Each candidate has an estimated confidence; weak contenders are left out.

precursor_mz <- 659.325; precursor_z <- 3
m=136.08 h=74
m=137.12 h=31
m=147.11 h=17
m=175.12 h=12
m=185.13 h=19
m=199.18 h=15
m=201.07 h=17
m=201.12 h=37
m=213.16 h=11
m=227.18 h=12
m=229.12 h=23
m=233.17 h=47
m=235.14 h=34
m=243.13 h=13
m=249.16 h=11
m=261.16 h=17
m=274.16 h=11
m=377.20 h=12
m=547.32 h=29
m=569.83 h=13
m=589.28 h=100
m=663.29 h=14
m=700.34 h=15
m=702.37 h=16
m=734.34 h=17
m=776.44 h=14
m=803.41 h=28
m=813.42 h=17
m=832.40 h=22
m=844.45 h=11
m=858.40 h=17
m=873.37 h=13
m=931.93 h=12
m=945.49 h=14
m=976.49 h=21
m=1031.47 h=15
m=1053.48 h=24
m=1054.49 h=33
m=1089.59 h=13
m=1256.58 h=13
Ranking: {"LFTFHADIC(nem)TLPDTEK": 0.99}
Theoretical neutral mass: 1974.9397 Da; Explained intensity: 39%; Bond coverage: 10 of 15; Species: Bos taurus; Residues the ladder does not order: T3-F4, H5-D7, P12-D13, T14-E15
Interpreted peaks: y1 at 147.11, a2 at 233.17, b2 at 261.16, y3 at 377.20, y5 at 589.28, y6 at 702.37, y12^2 at 734.34, y7 at 803.41, b7 at 832.40, y14^2 at 858.40, y15^2 at 931.93, b8 at 945.49, y8 at 1031.47, b10-H2O at 1256.58

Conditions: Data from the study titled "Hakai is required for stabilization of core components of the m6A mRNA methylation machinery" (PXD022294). Species: Drosophila melanogaster. Sample details: strain: S2R+; material: cells; silac mix: Hakai knockdown (heavy) vs lacZ control knockdown (light), forward. The enzyme used for digestion was trypsin. The instrument in this experiment was Q Exactive Plus; ions were fragmented by HCD.